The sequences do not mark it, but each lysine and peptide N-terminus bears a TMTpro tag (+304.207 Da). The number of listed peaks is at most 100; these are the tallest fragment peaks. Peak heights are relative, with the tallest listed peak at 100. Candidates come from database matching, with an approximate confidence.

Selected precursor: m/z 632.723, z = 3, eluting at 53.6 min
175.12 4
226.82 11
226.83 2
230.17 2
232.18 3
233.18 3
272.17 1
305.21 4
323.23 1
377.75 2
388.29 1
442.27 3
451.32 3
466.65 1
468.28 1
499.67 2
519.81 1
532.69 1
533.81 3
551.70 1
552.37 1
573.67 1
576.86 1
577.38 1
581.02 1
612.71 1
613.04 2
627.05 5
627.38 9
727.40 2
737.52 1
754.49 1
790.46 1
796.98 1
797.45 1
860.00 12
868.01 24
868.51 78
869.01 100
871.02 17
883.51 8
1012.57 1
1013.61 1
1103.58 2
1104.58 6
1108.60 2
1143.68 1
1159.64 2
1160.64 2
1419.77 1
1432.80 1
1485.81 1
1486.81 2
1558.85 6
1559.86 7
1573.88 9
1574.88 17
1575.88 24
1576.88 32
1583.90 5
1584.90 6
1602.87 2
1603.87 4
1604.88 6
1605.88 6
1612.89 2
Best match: KFEEFKR (prob. 90%)
PTMs: only the fixed ones
Elemental formula: C70[13C]21H145N15[15N]6O21
Theoretical neutral mass: 1895.1451 Da
Bonds covered: 5 of 6
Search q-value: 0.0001
Observed mass: 1895.147 Da
Peak annotations: {"y1": 175.12, "y3": 754.49, "y3++": 377.75, "y4++": 442.27, "y5": 1012.57, "y6": 1159.64, "b1": 737.52, "b3": 1013.61, "prec-NH3+++": 627.05, "cleaved tag": 305.21, "prec-NH3+++ isotope": 627.38, "y6 isotope": 1160.64}

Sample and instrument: Digestion enzyme: trypsin. Instrument used: Orbitrap Fusion Lumos.